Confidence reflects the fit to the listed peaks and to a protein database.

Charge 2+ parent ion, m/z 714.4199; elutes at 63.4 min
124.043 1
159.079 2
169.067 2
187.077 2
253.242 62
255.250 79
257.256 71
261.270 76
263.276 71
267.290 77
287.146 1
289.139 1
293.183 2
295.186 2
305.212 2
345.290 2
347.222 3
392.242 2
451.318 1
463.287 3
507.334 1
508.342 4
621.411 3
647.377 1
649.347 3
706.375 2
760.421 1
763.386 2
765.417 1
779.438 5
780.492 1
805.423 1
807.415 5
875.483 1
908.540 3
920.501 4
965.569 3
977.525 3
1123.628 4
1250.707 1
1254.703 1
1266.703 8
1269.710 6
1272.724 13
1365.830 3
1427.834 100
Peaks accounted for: cleaved tag = 305.212 | b1 = 392.242 | y1 = 451.318 | b2 = 463.287 | y2 = 508.342 | b4 = 649.347 | b5 = 706.375 | b6 = 807.415 | y6 = 908.540 | b7 = 920.501 | y7 = 965.569 | b8 = 977.525 | parent = 1427.834
Peptide candidates: {"[+304.2071]-SAGEGTLGK[+304.2071]": "90%"}
Formula: C49[13C]14H108N12[15N]4O20
Monoisotopic mass: 1426.8277 Da
Precursor error: -1.7 ppm
Matched intensity: 21%
Bonds covered: 8 of 8
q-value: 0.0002
Order taken from the database: none

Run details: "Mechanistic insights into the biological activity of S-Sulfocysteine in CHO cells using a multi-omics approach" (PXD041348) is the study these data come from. Organism: Cricetulus griseus. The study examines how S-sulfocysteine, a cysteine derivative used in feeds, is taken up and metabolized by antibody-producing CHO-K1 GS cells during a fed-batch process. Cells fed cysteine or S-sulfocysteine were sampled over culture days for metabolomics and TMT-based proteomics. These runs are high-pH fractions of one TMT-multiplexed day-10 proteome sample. The protease used was trypsin. Instrument: timsTOF Pro.